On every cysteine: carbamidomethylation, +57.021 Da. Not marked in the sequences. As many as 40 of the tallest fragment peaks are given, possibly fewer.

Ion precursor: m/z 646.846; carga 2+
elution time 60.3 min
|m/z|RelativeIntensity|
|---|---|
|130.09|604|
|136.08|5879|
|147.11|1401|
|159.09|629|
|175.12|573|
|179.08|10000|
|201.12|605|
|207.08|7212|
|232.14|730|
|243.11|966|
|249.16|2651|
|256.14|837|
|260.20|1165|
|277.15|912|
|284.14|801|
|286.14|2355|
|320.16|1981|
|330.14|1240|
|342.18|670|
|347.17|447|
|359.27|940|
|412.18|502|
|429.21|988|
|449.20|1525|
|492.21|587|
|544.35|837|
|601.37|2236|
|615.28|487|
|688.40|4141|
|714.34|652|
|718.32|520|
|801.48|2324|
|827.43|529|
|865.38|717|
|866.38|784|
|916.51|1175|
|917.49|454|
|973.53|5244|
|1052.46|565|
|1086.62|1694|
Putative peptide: (carb)-YLGDLSGGQVLK, very strong, 99%
Formula: C57H93N15O19
Monoisotopic mass: 1291.6772 Da
Explained intensity: 78%
Bond coverage: 10 of 11
From protein: Heme oxygenase 1 (HMOX1, P09601)
Precursor neutral mass: 1291.677 Da
Peak annotations:
130.09: y1-NH3
136.08: imm. Y
147.11: y1
179.08: a1
201.12: internal LS
207.08: b1
243.11: internal GGQ
260.20: y2
286.14: internal LGD
320.16: b2
330.14: internal SGGQ
342.18: internal GGQV
359.27: y3
492.21: b4
544.35: y5
601.37: y6
688.40: y7
801.48: y8
916.51: y9
973.53: y10
1086.62: y11

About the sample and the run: The origin of the sample is Homo sapiens. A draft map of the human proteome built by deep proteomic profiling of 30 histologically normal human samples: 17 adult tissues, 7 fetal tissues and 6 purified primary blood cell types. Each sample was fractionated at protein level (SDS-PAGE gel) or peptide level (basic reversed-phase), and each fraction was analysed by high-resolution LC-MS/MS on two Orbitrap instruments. The proteins were cleaved with trypsin. The fragmentation method was HCD.